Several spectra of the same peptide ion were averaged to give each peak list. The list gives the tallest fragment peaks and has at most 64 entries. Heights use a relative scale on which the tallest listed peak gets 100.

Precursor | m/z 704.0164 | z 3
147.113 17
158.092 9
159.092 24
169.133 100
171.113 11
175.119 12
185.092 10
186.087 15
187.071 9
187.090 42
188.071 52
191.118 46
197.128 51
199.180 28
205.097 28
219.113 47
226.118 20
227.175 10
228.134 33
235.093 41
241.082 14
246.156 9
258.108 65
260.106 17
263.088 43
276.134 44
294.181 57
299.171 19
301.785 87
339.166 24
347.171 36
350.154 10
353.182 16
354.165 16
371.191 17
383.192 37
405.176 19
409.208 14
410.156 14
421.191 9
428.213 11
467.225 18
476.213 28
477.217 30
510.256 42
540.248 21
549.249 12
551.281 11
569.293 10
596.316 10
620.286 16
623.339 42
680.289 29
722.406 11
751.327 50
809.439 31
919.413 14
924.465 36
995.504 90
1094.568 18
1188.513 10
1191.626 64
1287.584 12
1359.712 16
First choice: MMFAAAGAPAPVADSVLTDFK, probability 99%
Modified residues: none
Elemental formula: C95H148N22O28S2
Theoretical neutral mass: 2109.0275 Da
Cleavages seen: 15 of 20
Protein: Sulfofructosephosphate aldolase (yihT, P32141)
Protein's organism: Escherichia coli
Order not shown by the fragments: A4-G7, P9-A10
Fragment ions:
m/z 147.113: y1
m/z 294.181: y2
m/z 409.208: y3
m/z 510.256: y4
m/z 623.339: y5
m/z 722.406: y6
m/z 809.439: y7
m/z 924.465: y8
m/z 995.504: y9
m/z 1094.568: y10
m/z 1191.626: y11
m/z 596.316: y11^2
m/z 1359.712: y13
m/z 263.088: b2
m/z 410.156: b3
m/z 680.289: b7
m/z 751.327: b8
m/z 919.413: b10
m/z 235.093: a2
m/z 226.118: int(GAP)
m/z 350.154: int(MFA)
m/z 383.192: int(PVAD)
m/z 421.191: int(MFAA)
m/z 551.281: int(PAPVAD)
m/z 569.293: int(PVADSV)

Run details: The sample derives from Escherichia coli. Fragment ions were generated by HCD.